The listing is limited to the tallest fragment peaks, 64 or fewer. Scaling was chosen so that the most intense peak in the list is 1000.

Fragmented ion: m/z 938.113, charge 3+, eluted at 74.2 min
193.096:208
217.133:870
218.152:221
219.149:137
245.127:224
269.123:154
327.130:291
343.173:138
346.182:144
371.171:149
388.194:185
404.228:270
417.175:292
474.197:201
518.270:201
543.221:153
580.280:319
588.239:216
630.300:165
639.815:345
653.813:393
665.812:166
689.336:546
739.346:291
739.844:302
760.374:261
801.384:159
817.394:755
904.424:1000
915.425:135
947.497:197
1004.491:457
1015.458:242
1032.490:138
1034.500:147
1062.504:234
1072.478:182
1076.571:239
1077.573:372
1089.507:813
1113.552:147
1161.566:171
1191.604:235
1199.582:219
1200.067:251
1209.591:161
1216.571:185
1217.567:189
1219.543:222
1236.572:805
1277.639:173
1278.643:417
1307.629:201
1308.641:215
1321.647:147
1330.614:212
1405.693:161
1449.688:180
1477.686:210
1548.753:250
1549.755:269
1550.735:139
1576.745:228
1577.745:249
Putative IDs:
* [Carbamidomethyl]-GGPFGDLFRPDNFVFGQSGAGNNWAK - 0.55
* GGPFGD[Carbamidomethyl]LFRPDNFVFGQSGAGNNWAK - 0.05
Precursor neutral mass: 2811.317 Da
Ion assignments for the leading candidate:
* 217.133 = internal PF-28
* 218.152 = y2
* 245.127 = internal PF
* 269.123 = b3
* 327.130 = internal PDN
* 404.228 = y3
* 417.175 = internal PFGD
* 474.197 = internal PDNF
* 518.270 = y4
* 588.239 = b6
* 665.812 = b12(2+)
* 689.336 = y6
* 739.346 = b13(2+)
* 739.844 = b13(2+) 13C
* 760.374 = y7
* 817.394 = y8
* 904.424 = y9
* 1004.491 = b9
* 1015.458 = y10-17
* 1032.490 = y10
* 1062.504 = b20(2+)
* 1072.478 = y11-17
* 1089.507 = y11
* 1216.571 = b11
* 1217.567 = b11 13C
* 1219.543 = y12-17
* 1236.572 = y12
* 1330.614 = b12
* 1449.688 = a13
* 1477.686 = b13
* 1548.753 = a14
* 1549.755 = a14 13C
* 1576.745 = b14
* 1577.745 = b14 13C

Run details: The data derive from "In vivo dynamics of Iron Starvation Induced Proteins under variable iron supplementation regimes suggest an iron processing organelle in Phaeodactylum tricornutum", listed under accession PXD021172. Sample: Phaeodactylum tricornutum. Conditions of this sample: material: cells. Peptides were produced with trypsin as the protease. Instrument = Q Exactive Plus.